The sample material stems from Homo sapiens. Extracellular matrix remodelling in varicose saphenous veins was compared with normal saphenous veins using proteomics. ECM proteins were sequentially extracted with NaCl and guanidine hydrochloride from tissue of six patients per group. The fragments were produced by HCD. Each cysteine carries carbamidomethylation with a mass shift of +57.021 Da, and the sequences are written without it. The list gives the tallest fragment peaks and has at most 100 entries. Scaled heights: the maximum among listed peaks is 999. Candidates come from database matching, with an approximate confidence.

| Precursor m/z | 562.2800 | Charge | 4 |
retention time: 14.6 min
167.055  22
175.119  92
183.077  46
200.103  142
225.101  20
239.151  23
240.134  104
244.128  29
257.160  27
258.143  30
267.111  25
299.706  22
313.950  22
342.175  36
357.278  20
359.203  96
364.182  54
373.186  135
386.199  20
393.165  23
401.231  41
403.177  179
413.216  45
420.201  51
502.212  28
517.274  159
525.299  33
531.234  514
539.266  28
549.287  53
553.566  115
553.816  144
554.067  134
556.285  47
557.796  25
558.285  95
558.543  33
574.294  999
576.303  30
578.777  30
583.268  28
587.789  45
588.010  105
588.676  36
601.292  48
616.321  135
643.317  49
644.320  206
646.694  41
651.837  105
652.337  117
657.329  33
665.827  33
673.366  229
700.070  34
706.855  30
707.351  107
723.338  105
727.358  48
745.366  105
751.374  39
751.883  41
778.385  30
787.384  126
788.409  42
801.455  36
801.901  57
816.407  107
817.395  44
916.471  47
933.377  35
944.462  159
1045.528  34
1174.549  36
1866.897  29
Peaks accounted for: y1 (175.119), int. AQ (200.103), int. KE-H2O (240.134), int. DK (244.128), int. QK (257.160), int. KE (258.143), y3-NH3 (342.175), y3 (359.203), b6-H2O++ (364.182), b6++ (373.186), y8++ (401.231), b3 (403.177), int. KEED (502.212), y5 (517.274), b4 (531.234), y6-H2O (556.285), b14+++ (558.285), y6 (574.294), y11-H2O++ (578.777), y11++ (587.789), a5 (616.321), y12-NH3++ (643.317), b5 (644.320), y12++ (651.837), y12++ isotope (652.337), b11++ (665.827), y7 (673.366), y13-H2O++ (706.855), y13-NH3++ (707.351), b12++ (723.338), b6-H2O (727.358), b6 (745.366), y14++ (751.374), b13-H2O++ (778.385), b13++ (787.384), a7 (788.409), y8 (801.455), y15++ (801.901), b7 (816.407), y9 (916.471), b8 (944.462), y10 (1045.528)
Peptide call: RMDQITAQKEEDKVGGTPSR
Match probability: 90%
Mods: none
Formula: C91H156N30O34S
Calculated monoisotopic mass: 2245.1121 Da
Precursor mass error: -9.4 ppm
Intensity explained: 77%
Bond coverage: 15 of 19
Protein's organism: Homo sapiens
Order not shown by the fragments: R1-D3, G16-T17, P18-S19